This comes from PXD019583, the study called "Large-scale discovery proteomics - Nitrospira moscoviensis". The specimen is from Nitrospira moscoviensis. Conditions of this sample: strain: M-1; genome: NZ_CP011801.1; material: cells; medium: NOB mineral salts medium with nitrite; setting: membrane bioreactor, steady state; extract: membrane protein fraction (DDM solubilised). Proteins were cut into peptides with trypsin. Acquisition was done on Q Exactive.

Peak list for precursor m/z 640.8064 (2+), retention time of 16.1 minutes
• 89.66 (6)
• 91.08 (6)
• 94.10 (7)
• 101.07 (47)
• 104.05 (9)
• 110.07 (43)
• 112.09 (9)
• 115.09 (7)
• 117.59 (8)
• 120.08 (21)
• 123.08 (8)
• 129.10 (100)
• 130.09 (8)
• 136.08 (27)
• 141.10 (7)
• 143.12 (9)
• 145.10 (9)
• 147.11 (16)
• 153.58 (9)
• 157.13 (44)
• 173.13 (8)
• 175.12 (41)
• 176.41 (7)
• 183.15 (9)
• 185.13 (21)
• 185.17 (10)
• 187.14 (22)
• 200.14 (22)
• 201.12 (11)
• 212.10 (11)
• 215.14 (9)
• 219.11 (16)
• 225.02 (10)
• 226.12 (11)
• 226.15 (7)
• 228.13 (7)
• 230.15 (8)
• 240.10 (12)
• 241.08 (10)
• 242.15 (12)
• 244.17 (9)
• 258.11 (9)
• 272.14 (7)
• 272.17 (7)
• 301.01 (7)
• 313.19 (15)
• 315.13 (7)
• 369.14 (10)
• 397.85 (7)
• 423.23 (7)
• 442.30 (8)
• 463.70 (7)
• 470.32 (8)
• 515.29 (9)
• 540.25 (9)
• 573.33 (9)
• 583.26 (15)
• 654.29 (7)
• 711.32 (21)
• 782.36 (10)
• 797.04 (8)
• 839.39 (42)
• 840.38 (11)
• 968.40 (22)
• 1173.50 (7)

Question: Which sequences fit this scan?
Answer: AIQEGAGAYMNR [0.99]

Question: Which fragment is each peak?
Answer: imm Q (101.07), imm M (104.05), imm R-NH3 (112.09), imm Y (136.08), a2 (157.13), y1 (175.12), b2 (185.13), y2-NH3 (272.14), b3 (313.19), int. QEG (315.13), y4 (583.26), y6 (711.32), y7 (782.36), y8 (839.39)

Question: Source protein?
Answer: K(+)-insensitive pyrophosphate-energized proton pump (hppA, A0A0K2GGC2), residues 44 to 55.

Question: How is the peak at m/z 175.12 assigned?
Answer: That's y1 at m/z 175.12, in other words the last residue (R), charge 1+.

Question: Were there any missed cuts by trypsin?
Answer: None present.

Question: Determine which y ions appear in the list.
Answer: y1, y4, y6, y7 and y8.